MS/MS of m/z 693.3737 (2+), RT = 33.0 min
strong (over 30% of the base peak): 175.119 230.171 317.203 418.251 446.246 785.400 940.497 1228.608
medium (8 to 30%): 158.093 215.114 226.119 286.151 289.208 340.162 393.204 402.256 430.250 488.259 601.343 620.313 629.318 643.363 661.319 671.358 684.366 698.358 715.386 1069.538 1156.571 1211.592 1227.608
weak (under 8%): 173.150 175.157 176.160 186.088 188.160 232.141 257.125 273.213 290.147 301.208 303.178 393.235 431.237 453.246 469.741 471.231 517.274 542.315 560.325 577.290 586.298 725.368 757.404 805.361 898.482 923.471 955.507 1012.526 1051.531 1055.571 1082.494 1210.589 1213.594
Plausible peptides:
#1 (tmt)-SEPQNLGGAAGR: 0.99
Modified residues: a TMT 6/10/11-plex tag on the N-terminus
Theoretical neutral mass: 1384.7262 Da
Precursor mass error: +4.8 ppm
Bonds covered: 10 of 11
Protein match: Ras-related protein Rab-5B (Rab5b, P61021)
Protein positions: 184-195
Taxon: Mus musculus
Neutral mass: 1384.733 Da
Peak assignments:
y1: 175.119
y2: 232.141
y3: 303.178
y5: 431.237
y6: 488.259
y7: 601.343
y8: 715.386
y10: 940.497
y11: 1069.538
b1: 317.203
b2: 446.246
b4: 671.358
b5: 785.400
b6: 898.482
b7: 955.507
b8: 1012.526
y1-NH3: 158.093
y2-NH3: 215.114
y3-NH3: 286.151
y6-NH3: 471.231
y8-NH3: 698.358
y10-NH3: 923.471
y11-H2O: 1051.531
a1: 289.208
a2: 418.251
a4: 643.363
a5: 757.404
precursor-H2O^2: 684.366
int(GGA): 186.088
int(PQ): 226.119
int(GGAA): 257.125
int(PQN): 340.162
int(PQNL): 453.246
intact tag: 230.171

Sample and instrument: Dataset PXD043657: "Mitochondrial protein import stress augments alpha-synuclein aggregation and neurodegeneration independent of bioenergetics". In terms of species, the sample is from Mus musculus. The sample was digested using trypsin. Instrument | Orbitrap Fusion Lumos.